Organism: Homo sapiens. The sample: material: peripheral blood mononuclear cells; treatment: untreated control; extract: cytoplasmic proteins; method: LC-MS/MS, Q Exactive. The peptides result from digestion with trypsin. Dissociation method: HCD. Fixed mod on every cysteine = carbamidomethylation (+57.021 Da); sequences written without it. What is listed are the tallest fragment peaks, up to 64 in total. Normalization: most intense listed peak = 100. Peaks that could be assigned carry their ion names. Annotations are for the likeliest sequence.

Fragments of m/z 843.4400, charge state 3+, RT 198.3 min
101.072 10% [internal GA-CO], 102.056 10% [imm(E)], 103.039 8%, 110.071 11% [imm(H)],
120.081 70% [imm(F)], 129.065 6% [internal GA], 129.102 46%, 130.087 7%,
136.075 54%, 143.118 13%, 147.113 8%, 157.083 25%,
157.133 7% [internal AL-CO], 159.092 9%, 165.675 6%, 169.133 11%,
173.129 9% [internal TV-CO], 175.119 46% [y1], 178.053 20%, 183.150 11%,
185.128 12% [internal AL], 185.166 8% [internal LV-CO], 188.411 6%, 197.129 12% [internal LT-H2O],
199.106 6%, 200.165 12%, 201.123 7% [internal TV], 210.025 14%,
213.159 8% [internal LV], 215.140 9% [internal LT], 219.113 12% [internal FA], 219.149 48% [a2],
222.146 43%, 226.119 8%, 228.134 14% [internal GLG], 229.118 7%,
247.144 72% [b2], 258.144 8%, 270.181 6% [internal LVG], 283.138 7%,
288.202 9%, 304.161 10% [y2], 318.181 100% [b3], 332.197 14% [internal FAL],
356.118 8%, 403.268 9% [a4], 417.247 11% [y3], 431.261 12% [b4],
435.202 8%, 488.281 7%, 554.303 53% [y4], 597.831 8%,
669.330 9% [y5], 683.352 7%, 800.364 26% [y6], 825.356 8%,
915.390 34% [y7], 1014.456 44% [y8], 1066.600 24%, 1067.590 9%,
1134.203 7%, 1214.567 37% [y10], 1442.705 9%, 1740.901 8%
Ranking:
* VFALVGLGAGNSGGLTVVDMDHIER via the M+1 peak | highly likely, 90%
Mods: none | Calculated mass: 2526.2901 Da | Explained intensity: 63% | Source protein: Ubiquitin-like modifier-activating enzyme 7 (UBA7, P41226) | Protein's organism: Homo sapiens | Precursor neutral mass: 2527.298 Da (M+1 peak) | Order not shown by the fragments: V1-F2, V5-L15, T16-V17